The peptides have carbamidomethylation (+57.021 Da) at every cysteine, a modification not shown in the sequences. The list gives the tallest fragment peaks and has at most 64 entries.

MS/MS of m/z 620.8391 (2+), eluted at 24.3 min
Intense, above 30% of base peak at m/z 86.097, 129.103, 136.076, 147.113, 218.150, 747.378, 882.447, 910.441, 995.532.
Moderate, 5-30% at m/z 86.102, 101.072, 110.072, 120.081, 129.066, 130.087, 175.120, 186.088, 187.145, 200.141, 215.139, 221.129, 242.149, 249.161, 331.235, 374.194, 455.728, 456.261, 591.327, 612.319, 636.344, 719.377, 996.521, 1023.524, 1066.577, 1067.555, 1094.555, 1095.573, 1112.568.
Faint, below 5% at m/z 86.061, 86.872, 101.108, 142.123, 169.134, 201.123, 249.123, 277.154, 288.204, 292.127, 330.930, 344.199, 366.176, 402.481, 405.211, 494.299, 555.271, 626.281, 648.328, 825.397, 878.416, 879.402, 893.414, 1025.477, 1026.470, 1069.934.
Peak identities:
147.113	y(1) +K
218.150	y(2) +A
331.235	y(3) +I
494.299	y(4) +Y
456.261	b(4)
747.378	b(6) +YQ
374.194	b(6)²⁺
910.441	b(7) +Y
455.728	b(7)²⁺
1023.524	b(8) +I
1094.555	b(9) +A
129.103	y(1)-H2O
130.087	y(1)-NH3
200.141	y(2)-H2O
201.123	y(2)-NH3
893.414	b(7)-NH3
882.447	a(7)
995.532	a(8)
612.319	precursor-NH3²⁺
249.161	int. LY-CO
277.154	int. LY
292.127	int. YQ
405.211	int. LYQ
86.097	Imm-L/I
101.072	Imm-Q
101.108	Imm-K
136.076	Imm-Y
Possible peptides:
- RGELYQYIAK 99%
Molecular formula: C57H89N15O16
Theoretical neutral mass: 1239.6612 Da
Precursor error: +2.0 ppm
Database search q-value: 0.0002
From protein: Alpha amylase, catalytic domain protein (ANACAC_00945, B0MC02)
Residues: 340-349
Protein's organism: Anaerostipes caccae
Residues whose order the peaks leave open: R1-L4, Y5-Q6

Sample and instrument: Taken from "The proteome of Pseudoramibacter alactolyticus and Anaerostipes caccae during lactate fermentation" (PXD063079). Species listed for the study: Anaerostipes caccae and Pseudoramibacter alactolyticus. Experimental condition: material: cells; time: mid-exponential phase. Enzyme: trypsin. MS2 spectra: HCD, acquired on Q Exactive.